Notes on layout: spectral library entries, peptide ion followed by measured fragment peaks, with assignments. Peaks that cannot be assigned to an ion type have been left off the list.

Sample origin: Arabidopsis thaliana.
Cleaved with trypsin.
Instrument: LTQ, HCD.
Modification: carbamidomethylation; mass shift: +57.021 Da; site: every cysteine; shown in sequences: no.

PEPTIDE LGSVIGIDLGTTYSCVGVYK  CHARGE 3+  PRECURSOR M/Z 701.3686
129.102, 208 [y1-H2O]; 136.076, 1000 [imm. Y]; 143.118, 91 [a2]
147.113, 129 [y1]; 171.113, 177 [b2]; 201.123, 104 [int(ID-CO)]
229.118, 77 [int(ID)]; 240.133, 117 [b3-H2O]; 258.146, 110 [b3]
286.139, 159 [int(GID)]; 310.176, 221 [y2]; 329.221, 84 [a4]
339.202, 172 [b4-H2O]; 357.215, 138 [b4]; 399.223, 99 [int(IGID)]
466.265, 181 [y4]; 565.334, 80 [y5]; 725.365, 99 [y6]
812.394, 319 [y7]; 975.460, 177 [y8]; 1076.510, 83 [y9]
Est. probability: 0.99

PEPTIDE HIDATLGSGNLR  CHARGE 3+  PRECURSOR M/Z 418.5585
110.071, 1000 [imm. H]; 175.118, 655 [y1]; 223.155, 376 [a2]
251.150, 447 [b2]; 348.165, 196 [b3-H2O]; 366.177, 366 [b3]
437.215, 273 [b4]; 459.265, 347 [y4]; 520.251, 698 [b5-H2O]
538.262, 449 [b5]; 546.302, 304 [y5]; 603.319, 977 [y6]
Est. probability: 0.99